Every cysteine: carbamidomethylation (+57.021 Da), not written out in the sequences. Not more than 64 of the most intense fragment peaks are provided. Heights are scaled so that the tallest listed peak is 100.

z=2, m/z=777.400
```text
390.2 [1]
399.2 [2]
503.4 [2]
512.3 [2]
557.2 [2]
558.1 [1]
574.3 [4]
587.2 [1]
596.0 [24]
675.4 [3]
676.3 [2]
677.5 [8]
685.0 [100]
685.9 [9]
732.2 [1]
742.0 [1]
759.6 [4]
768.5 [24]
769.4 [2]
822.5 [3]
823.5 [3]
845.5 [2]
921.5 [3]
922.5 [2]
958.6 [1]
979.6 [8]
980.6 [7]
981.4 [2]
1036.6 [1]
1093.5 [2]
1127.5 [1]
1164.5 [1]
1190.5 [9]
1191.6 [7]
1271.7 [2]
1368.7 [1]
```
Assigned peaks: 390.2: y3 +SQR; 503.4: y4 +L; 845.5: y7 +NEV; 1271.7: y11; 685.0: y12 2+ +P; 596.0: b6; 1164.5: b11; 768.5: parent-H2O 2+
Candidates:
  ANPPTDINEVLSQR (confidence 99%)
PTMs: none | Molecular formula: C65H108N20O24 | Share of listed intensity explained: 63% | Backbone bonds with an ion: 6 of 13 | From protein: CP12 domain-containing protein (KP509_15G075300, A0A8T2T9S9) | Peptide ends: one end was not made by the enzyme | Order not fixed by the main ion series: A1-N2, P4-D6, N8-V10, S12-R14

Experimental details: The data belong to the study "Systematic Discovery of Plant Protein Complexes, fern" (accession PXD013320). The origin of the sample is Ceratopteris richardii. Sample details: run type: fraction series; material: frond extract; extract: native extract, size exclusion chromatography. For digestion, trypsin was used. Mass spectrometer: Orbitrap Fusion. Fragment tolerance: 0.5 m/z.